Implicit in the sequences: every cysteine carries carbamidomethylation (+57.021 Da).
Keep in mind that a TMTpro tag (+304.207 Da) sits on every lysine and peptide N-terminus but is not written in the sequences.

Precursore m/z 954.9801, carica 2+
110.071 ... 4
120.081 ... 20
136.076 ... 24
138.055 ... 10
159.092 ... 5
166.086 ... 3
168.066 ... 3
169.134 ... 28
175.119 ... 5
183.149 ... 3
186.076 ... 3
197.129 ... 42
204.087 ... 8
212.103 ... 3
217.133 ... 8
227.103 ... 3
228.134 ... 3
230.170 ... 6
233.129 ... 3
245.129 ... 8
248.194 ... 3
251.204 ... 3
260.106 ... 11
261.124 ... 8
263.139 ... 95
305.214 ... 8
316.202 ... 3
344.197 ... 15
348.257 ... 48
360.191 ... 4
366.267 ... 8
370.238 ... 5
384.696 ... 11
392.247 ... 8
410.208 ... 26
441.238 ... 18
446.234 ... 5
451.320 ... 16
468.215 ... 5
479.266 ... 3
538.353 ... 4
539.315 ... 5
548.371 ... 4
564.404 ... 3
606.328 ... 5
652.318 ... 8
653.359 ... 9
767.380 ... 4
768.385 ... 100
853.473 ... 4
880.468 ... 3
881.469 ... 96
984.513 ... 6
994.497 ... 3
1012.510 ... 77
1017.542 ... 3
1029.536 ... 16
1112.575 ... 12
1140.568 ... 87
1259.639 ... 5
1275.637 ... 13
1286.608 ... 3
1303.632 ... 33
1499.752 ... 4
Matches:
* SFNDLMQYPVFPF: confident, 99%
PTMs: only the fixed ones; Chemical formula: C86[13C]7H130N16[15N]2O23S; Monoisotopic mass: 1907.9452 Da; Error: +0.2 ppm; Bond coverage: 11 of 12; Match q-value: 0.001; Termini: one end was not made by the enzyme
Assigned peaks: {"imm F": 120.08, "imm Y": 136.08, "y1": 166.09, "internal PV-28": 169.13, "internal PV": 197.13, "internal YP-28": 233.13, "y2-18": 245.13, "internal MQ": 260.11, "internal YP": 261.12, "y2": 263.14, "whole tag": 305.21, "internal PVF": 344.20, "internal YPV": 360.19, "b1": 392.25, "y3": 410.21, "b2": 539.32, "y5": 606.33, "b3": 653.36, "b4": 768.39, "a5": 853.47, "b5": 881.47, "a6": 984.51, "b6-18": 994.50, "b6": 1012.51, "a7": 1112.58, "b7": 1140.57, "a8": 1275.64, "b8-17": 1286.61, "b8": 1303.63, "b10": 1499.75}

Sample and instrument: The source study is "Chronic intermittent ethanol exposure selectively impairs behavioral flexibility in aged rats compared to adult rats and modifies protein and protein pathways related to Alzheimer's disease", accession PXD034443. The sample is from Rattus norvegicus. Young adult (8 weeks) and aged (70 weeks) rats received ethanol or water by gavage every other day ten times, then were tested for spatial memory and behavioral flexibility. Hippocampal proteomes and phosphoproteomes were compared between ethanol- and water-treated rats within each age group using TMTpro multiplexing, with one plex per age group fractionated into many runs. Sample details: material: hippocampus; time: young adult (8 weeks old at start); tmt mix: ethanol gavage and water gavage rats; fraction: 14. Proteolysis was carried out with trypsin. Run on Q Exactive HF.